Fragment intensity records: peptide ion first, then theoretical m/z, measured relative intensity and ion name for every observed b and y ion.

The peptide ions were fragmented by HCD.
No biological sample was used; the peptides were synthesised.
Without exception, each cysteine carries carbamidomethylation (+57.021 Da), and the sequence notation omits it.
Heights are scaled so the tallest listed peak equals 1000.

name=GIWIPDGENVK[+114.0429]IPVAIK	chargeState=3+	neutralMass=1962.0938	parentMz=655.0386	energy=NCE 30
ProductMz,Abundance,ion
147.113,50,y_1
171.113,50,b_2
260.197,30,y_2
331.234,60,y_3
357.192,270,b_3
470.276,30,b_4
527.355,230,y_5
640.439,50,y_6
641.380,30,y_11^2+
698.893,40,y_12^2+
747.420,1000,y_13^2+
803.962,160,y_14^2+
882.577,100,y_7
981.646,20,y_8
1095.688,40,y_9
1281.753,10,y_11
1493.832,20,y_13

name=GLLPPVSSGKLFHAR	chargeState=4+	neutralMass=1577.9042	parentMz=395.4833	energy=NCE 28
ProductMz,Abundance,ion
171.113,160,b_2
175.119,40,y_1
192.111,30,y_3^2+
246.156,50,y_2
265.645,40,y_4^2+
284.197,40,b_3
322.187,60,y_5^2+
383.215,130,y_3
386.235,20,y_6^2+
400.228,330,y_11^3+
414.746,30,y_7^2+
432.579,1000,y_12^3+
458.262,60,y_8^2+
478.302,20,b_5
501.778,370,y_9^2+
530.283,210,y_4
551.312,160,y_10^2+
599.838,690,y_11^2+
643.367,130,y_5
648.365,60,y_12^2+
771.462,10,y_6
828.484,30,y_7
915.516,30,y_8
1002.548,80,y_9

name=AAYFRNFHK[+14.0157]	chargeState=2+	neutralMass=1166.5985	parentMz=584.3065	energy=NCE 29
ProductMz,Abundance,ion
143.081,50,b_2
161.128,740,y_1
298.187,130,y_2
306.145,50,b_3
431.738,40,y_6^2+
504.246,160,b_8^2+
513.269,390,y_7^2+
548.788,200,y_8^2+
559.299,50,y_4
609.314,30,b_5
715.400,50,y_5
723.357,70,b_6
862.468,110,y_6
870.426,340,b_7
1007.485,1000,b_8

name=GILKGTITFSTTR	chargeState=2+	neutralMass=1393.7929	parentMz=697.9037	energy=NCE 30
ProductMz,Abundance,ion
171.113,126,b_2
175.119,57,y_1
284.197,92,b_3
464.246,23,y_4
469.313,34,b_5
556.309,425,y_10^2+
570.361,23,b_6
611.315,57,y_5
612.851,184,y_11^2+
683.445,11,b_7
712.362,195,y_6
825.446,138,y_7
926.494,161,y_8
983.516,1000,y_9
1111.611,241,y_10
1224.695,46,y_11

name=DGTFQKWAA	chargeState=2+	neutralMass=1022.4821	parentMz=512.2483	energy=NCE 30
ProductMz,Abundance,ion
161.092,1000,y_2
173.056,340,b_2
274.103,860,b_3
339.166,20,b_6^2+
347.171,220,y_3
375.700,290,y_6^2+
421.172,90,b_4
426.224,130,y_7^2+
432.206,140,b_7^2+
467.725,160,b_8^2+
475.266,730,y_4
549.230,300,b_5
603.325,610,y_5
677.325,240,b_6
750.393,510,y_6
851.441,40,y_7
863.405,670,b_7
934.442,210,b_8

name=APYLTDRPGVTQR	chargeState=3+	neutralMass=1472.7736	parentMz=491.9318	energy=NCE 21
ProductMz,Abundance,ion
169.097,180,b_2
332.160,90,b_3
407.238,26,y_7^2+
409.214,26,b_7^2+
445.245,51,b_4
464.752,77,y_8^2+
515.275,513,y_9^2+
571.817,487,y_10^2+
653.349,1000,y_11^2+
657.368,13,y_6
701.875,128,y_12^2+

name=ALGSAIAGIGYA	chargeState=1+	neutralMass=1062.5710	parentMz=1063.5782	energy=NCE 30
ProductMz,Abundance,ion
185.128,110,b_2
242.150,260,b_3
310.140,140,y_3
329.182,300,b_4
400.219,1000,b_5
513.303,400,b_6
551.282,250,y_6
584.340,230,b_7
641.362,610,b_8

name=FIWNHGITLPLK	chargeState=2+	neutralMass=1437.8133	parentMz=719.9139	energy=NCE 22
ProductMz,Abundance,ion
147.113,130,y_1
260.197,20,y_2
261.160,120,b_2
357.250,580,y_3
439.777,40,y_8^2+
447.239,70,b_3
470.334,90,y_4
496.798,60,y_9^2+
541.793,20,b_9^2+
561.282,60,b_4
571.381,130,y_5
589.838,1000,y_10^2+
646.380,90,y_11^2+
698.341,180,b_5
741.487,300,y_7
755.362,30,b_6
868.446,100,b_7
878.546,170,y_8
969.494,60,b_8
992.589,140,y_9
1082.578,280,b_9
1178.668,180,y_10
1292.715,90,b_11

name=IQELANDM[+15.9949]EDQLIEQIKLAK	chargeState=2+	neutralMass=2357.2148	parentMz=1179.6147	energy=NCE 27
ProductMz,Abundance,ion
218.150,190,y_2
242.150,410,b_2
331.234,440,y_3
371.193,1000,b_3
459.329,650,y_4
484.277,380,b_4
555.314,210,b_5
572.413,220,y_5
669.357,140,b_6
700.472,320,y_6
784.384,240,b_7
829.514,680,y_7
902.461,200,y_15^2+
937.980,630,y_16^2+
942.598,430,y_8
994.522,730,y_17^2+
1055.682,280,y_9
1059.043,690,y_18^2+
1071.043,120,b_18^2+
1106.562,280,b_19^2+
1123.073,170,y_19^2+
1175.489,270,b_10
1183.741,460,y_10
1298.768,280,y_11
1416.631,240,b_12
1427.810,170,y_12
1529.715,190,b_13
1574.846,430,y_13
1658.758,100,b_14
1689.873,160,y_14
1803.916,370,y_15
1874.953,260,y_16

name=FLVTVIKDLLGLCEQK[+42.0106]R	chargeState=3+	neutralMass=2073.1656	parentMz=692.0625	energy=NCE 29
ProductMz,Abundance,ion
175.119,140,y_1
261.160,1000,b_2
345.224,90,y_2
360.228,110,b_3
381.682,240,y_5^2+
438.224,50,y_6^2+
461.276,80,b_4
466.735,60,y_7^2+
473.283,220,y_3
523.277,50,y_8^2+
560.344,60,b_5
571.863,50,b_10^2+
602.326,400,y_4
673.428,70,b_6
701.380,210,y_11^2+
757.922,300,y_12^2+
762.356,880,y_5
807.456,150,y_13^2+
857.980,560,y_14^2+
875.440,160,y_6
907.514,710,y_15^2+
916.550,100,b_8
932.462,800,y_7
964.056,60,y_16^2+
1029.634,140,b_9
1045.546,190,y_8
1142.718,60,b_10
1158.630,80,y_9
1199.740,100,b_11
1273.657,190,y_10
1401.752,70,y_11

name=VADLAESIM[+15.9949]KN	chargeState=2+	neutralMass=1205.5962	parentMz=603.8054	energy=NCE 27
ProductMz,Abundance,ion
133.061,130,y_1
171.113,580,b_2
261.156,230,y_2
286.140,1000,b_3
399.224,300,b_4
408.191,210,y_3
470.261,230,b_5
521.275,110,y_4
599.304,110,b_6
608.307,400,y_5
737.350,700,y_6
799.420,80,b_8
808.387,950,y_7
921.471,280,y_8
946.455,110,b_9
1036.498,810,y_9
1107.535,260,y_10

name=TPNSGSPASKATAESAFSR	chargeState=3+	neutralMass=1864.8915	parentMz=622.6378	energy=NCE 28
ProductMz,Abundance,ion
199.108,261,b_2
313.151,43,b_3
400.183,152,b_4
409.219,87,y_3
457.204,43,b_5
470.230,43,y_9^2+
480.257,130,y_4
499.749,217,b_11^2+
534.278,87,y_10^2+
544.236,174,b_6
550.273,109,b_12^2+
567.289,326,y_5
577.794,65,y_11^2+
585.791,22,b_13^2+
650.312,22,b_14^2+
661.839,652,y_13^2+
696.331,413,y_6
705.355,217,y_14^2+
712.326,130,b_8
729.347,22,b_16^2+
733.865,544,y_15^2+
767.368,435,y_7
777.381,630,y_16^2+
799.358,130,b_9
834.403,1000,y_17^2+
868.416,630,y_8
882.929,109,y_18^2+
927.453,43,b_10
939.453,500,y_9